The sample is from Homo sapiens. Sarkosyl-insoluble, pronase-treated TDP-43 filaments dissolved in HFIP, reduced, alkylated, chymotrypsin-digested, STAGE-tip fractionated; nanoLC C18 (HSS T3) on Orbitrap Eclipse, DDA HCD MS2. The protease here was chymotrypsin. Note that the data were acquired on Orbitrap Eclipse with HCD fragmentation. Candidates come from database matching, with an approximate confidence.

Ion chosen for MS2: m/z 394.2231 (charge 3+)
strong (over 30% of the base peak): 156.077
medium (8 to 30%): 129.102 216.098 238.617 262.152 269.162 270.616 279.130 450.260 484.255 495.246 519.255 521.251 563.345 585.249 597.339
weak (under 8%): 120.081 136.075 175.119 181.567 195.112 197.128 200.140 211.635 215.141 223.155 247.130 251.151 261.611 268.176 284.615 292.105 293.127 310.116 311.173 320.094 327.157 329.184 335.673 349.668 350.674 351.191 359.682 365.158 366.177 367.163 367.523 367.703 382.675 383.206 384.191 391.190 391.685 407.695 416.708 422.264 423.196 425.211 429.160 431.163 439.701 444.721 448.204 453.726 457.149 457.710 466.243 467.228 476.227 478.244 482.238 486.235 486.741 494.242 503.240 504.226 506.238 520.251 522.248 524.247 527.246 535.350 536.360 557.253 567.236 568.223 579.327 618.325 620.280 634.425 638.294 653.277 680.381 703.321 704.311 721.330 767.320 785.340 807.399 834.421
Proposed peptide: RHGVIVAADSR
Est. probability: 85%
Next best: none found
Modified residues: none; Chemical formula: C49H85N19O15; Monoisotopic mass: 1179.6473 Da; Share of listed intensity explained: 16%; Bonds covered: 6 of 10; Source protein: Proteasome subunit beta type-5 (PSMB5, P28074); Residues: 68-78; Organism: Homo sapiens; Residues the ladder does not order: R1-G3, A7-D9
Peak annotations: y(1) = 175.119, y(4)-NH3 2+ = 216.098, y(2) = 262.152, b(3) = 351.191, a(4) = 422.264, b(4) = 450.260, y(5) = 519.255, a(5) = 535.350, b(5) = 563.345, y(6) = 618.325